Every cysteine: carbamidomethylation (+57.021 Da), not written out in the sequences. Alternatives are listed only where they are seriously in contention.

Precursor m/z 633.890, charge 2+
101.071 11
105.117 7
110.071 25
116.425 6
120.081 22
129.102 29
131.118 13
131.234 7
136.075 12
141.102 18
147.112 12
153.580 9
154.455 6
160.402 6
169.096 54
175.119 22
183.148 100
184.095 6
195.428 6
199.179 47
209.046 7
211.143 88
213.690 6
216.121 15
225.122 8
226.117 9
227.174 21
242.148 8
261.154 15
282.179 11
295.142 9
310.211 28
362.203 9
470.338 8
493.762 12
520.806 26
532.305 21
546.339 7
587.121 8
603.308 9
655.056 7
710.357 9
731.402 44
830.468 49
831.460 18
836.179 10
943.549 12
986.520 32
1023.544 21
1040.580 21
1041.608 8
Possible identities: {"LLPLVAQGLTNK": "99%"}
Calculated monoisotopic mass: 1265.7707 Da | Matched intensity: 33% | Bond coverage: 8 of 11 | Protein: Transcriptional regulatory protein DevR (DosR) (devR, A0A0K2G7M3) | Position in protein: 166-177 | Species: Nitrospira moscoviensis | Measured neutral mass: 1265.765 Da | Residues the ladder does not order: A6-Q7, G8-L9
Labelled peaks:
101.071 11 imm Q
105.117 7 unassigned
110.071 25 unassigned
116.425 6 unassigned
120.081 22 unassigned
129.102 29 y1-H2O
131.118 13 unassigned
131.234 7 unassigned
136.075 12 unassigned
141.102 18 unassigned
147.112 12 y1
153.580 9 unassigned
154.455 6 unassigned
160.402 6 unassigned
169.096 54 unassigned
175.119 22 unassigned
183.148 100 unassigned
184.095 6 unassigned
195.428 6 unassigned
199.179 47 a2
209.046 7 unassigned
211.143 88 unassigned
213.690 6 unassigned
216.121 15 unassigned
225.122 8 unassigned
226.117 9 unassigned
227.174 21 b2
242.148 8 unassigned
261.154 15 y2
282.179 11 unassigned
295.142 9 unassigned
310.211 28 internal-PLV
362.203 9 y3
470.338 8 unassigned
493.762 12 unassigned
520.806 26 y10²⁺
532.305 21 y5
546.339 7 unassigned
587.121 8 unassigned
603.308 9 unassigned
655.056 7 unassigned
710.357 9 unassigned
731.402 44 y7
830.468 49 y8
831.460 18 unassigned
836.179 10 unassigned
943.549 12 y9
986.520 32 unassigned
1023.544 21 unassigned
1040.580 21 unassigned
1041.608 8 unassigned

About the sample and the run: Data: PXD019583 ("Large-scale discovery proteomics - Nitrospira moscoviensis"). Taxonomy: Nitrospira moscoviensis. Conditions of this sample: run type: fraction series; strain: M-1; genome: NZ_CP011801.1; material: cells; medium: NOB mineral salts medium with nitrite; setting: membrane bioreactor, steady state; extract: soluble protein fraction, high pH reversed-phase fractionated; fraction: high pH fraction 8. Cleaved with trypsin. Recorded on Q Exactive.